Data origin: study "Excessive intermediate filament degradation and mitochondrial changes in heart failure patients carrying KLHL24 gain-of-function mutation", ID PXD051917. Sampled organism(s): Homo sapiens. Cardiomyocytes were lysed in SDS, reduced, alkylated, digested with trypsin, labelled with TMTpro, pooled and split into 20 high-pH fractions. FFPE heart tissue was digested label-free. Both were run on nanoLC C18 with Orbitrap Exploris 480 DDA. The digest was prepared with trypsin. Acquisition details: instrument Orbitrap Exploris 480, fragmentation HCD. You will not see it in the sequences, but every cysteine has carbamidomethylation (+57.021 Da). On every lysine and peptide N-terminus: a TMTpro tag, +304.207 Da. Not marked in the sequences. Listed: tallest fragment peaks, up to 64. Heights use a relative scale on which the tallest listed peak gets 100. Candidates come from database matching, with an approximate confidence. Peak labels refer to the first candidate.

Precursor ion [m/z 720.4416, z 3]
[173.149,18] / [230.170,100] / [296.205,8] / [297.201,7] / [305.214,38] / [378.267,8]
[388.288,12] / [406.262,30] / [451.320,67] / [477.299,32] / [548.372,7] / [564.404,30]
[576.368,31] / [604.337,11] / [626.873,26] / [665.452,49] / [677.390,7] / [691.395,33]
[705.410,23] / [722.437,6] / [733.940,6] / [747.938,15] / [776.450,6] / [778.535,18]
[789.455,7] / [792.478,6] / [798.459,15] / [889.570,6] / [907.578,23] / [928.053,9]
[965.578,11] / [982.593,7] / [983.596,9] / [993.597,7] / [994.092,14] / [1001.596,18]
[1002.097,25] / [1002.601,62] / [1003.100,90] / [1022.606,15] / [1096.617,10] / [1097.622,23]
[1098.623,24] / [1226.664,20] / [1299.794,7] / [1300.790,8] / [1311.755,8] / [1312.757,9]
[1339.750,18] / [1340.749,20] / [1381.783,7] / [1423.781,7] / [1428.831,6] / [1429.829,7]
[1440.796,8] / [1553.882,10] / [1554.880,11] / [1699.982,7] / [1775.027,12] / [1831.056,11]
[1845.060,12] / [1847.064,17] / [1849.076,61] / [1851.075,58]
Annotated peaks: cleaved tag = 305.214 | a1 = 378.267 | b1 = 406.262 | y1 = 451.320 | b2 = 477.299 | a3 = 548.372 | y2 = 564.404 | b3 = 576.368 | b6++ = 626.873 | y3 = 665.452 | b7++ = 691.395 | b4 = 705.410 | b8++ = 747.938 | VEKD internal = 776.450 | y4 = 778.535 | b9-H2O++ = 789.455 | y8++ = 792.478 | b9++ = 798.459 | y5-H2O = 889.570 | y5 = 907.578 | y6 = 1022.606 | b7 = 1381.783
Putative peptide: TAVEKDEITLK
ID confidence: 99%
Modifications: only the fixed ones
Monoisotopic mass: 2158.3031 Da
Share of listed intensity explained: 38%
Protein: Titin (TTN, Q8WZ42)
Position in protein: 12600-12610
Organism: Homo sapiens
Neutral mass: 2158.303 Da
Residues whose order the peaks leave open: none